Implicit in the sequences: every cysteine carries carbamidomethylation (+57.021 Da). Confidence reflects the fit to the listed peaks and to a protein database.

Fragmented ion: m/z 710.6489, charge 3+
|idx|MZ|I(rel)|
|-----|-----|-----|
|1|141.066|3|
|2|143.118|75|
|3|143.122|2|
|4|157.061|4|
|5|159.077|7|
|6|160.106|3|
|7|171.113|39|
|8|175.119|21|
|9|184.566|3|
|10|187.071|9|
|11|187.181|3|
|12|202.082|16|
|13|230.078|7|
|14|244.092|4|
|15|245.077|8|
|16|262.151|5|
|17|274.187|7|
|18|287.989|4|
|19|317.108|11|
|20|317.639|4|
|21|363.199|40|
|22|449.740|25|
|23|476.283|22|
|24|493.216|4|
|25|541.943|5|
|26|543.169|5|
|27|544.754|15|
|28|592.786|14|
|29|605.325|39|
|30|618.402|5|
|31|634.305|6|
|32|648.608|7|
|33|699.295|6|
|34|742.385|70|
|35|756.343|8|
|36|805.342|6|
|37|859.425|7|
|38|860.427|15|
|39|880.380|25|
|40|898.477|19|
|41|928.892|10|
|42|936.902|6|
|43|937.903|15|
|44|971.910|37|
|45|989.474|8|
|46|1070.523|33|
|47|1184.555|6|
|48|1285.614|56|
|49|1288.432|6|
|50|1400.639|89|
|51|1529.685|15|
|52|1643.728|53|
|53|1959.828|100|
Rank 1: AVSNDNEDTNGDGVHEITSR
Confidence: 0.99
Modified residues: none | Intensity explained: 81% | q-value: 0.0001 | Taxon: Mus musculus
Peak identities:
143.118: a2
171.113: b2
175.119: y1
202.082: int SN
230.078: int ND
244.092: int NE
245.077: int ED
262.151: y2
317.108: int SND
363.199: y3
449.740: y8^2+
476.283: y4
592.786: y11^2+
605.325: y5
634.305: y12-18^2+
742.385: y6
756.343: y14-18^2+
898.477: y8
936.902: y17^2+
971.910: y18-17^2+
1070.523: y10
1184.555: y11
1285.614: y12
1400.639: y13
1529.685: y14
1643.728: y15
1959.828: y18

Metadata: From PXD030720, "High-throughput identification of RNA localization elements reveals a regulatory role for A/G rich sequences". The sample was obtained from Mus musculus. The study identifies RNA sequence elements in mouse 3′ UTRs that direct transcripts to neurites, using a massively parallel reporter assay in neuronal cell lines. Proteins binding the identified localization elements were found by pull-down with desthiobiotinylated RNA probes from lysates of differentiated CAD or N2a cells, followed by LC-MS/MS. Sample details: material: RNA pull-down eluate from differentiated neuronal cell lysate; extract: desthiobiotinylated RNA affinity purification. Protein cleavage by trypsin. Mass spectrometer used: Q Exactive HF. Fragment peaks have been charge-reduced to 1+ wherever their charge could be determined.